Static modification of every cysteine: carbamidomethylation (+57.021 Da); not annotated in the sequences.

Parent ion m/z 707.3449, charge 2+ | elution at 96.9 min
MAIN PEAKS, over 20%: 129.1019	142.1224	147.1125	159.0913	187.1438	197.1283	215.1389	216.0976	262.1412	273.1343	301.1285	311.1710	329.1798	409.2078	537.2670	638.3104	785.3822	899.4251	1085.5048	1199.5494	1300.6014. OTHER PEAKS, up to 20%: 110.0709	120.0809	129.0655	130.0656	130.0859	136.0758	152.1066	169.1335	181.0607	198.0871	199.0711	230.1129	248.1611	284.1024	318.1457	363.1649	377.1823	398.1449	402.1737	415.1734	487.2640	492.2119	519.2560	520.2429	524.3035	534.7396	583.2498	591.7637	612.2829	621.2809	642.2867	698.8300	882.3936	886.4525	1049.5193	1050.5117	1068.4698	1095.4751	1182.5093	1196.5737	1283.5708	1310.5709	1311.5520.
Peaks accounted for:
147.1125	y1 +K
262.1412	y2 +D
409.2078	y3 +F
537.2670	y4 +Q
638.3104	y5 +T
785.3822	y6 +F
899.4251	y7 +N
1085.5048	y8 +W
1199.5494	y9 +N
1300.6014	y10 +T
215.1389	b2 +IT
329.1798	b3 +N
129.1019	y1-H2O
130.0859	y1-NH3
519.2560	y4-H2O
520.2429	y4-NH3
882.3936	y7-NH3
1068.4698	y8-NH3
534.7396	y8-NH3(2+)
591.7637	y9-NH3(2+)
1283.5708	y10-NH3
642.2867	y10-NH3(2+)
197.1283	b2-H2O
311.1710	b3-H2O
612.2829	b5-NH3
187.1438	a2
698.8300	precursor-NH3(2+)
198.0871	internal TN-H2O
216.0976	internal TN
230.1129	internal TQ
273.1343	internal NW-CO
301.1285	internal NW
363.1649	internal NFT
377.1823	internal FTQ
402.1737	internal TNW
415.1734	internal NWN
492.2119	internal TQFD
120.0809	imm F
159.0913	imm W
Proposed peptides:
* ITNWNFTQFDK (very high)
Modified residues: none; Theoretical neutral mass: 1412.6725 Da; Precursor mass error: +2.0 ppm; Share of listed intensity explained: 81%; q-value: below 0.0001; Taxon: Bacillus atrophaeus; Measured neutral mass: 1412.675 Da; Order taken from the database: none

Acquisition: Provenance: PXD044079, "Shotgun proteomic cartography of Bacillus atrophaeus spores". Species: Bacillus atrophaeus ATCC 9372. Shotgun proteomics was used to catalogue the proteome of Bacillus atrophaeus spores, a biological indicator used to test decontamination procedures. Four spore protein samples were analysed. enzyme=trypsin. Tandem mass spectra were obtained on Q Exactive HF.